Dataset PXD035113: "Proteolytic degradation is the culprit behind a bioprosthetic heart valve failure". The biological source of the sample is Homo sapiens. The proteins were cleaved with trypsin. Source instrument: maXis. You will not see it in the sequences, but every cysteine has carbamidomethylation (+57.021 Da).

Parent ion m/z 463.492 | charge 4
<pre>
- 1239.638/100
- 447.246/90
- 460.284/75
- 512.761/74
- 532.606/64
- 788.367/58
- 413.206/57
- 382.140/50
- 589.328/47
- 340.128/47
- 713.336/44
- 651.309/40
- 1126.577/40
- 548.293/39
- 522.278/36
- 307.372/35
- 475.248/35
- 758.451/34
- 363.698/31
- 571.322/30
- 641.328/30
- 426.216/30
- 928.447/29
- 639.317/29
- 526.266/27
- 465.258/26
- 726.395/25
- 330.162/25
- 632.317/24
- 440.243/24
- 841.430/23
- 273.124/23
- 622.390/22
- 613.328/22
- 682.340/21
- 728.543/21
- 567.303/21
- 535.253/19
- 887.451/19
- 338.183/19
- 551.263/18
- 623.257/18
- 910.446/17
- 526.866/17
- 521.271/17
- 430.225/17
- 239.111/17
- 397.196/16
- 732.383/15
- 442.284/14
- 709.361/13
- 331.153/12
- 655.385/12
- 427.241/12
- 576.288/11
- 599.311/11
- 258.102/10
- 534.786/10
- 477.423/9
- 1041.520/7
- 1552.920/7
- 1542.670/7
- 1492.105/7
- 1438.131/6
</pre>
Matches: {"THVTHHPISDHEATLR": "45%", "THVTHHPLSDHEATLR": "45%"}
Labelled peaks (best match): 239.111 [b2], 338.183 [b3], 363.698 [y6++], 442.284 [y4-H2O], 460.284 [y4], 512.761 [y9-NH3++], 521.271 [y9++], 548.293 [a5], 571.322 [y5-H2O], 576.288 [b5], 589.328 [y5], 709.361 [y6-NH3], 713.336 [b6], 726.395 [y6], 841.430 [y7], 910.446 [y8-H2O], 928.447 [y8], 1041.520 [y9]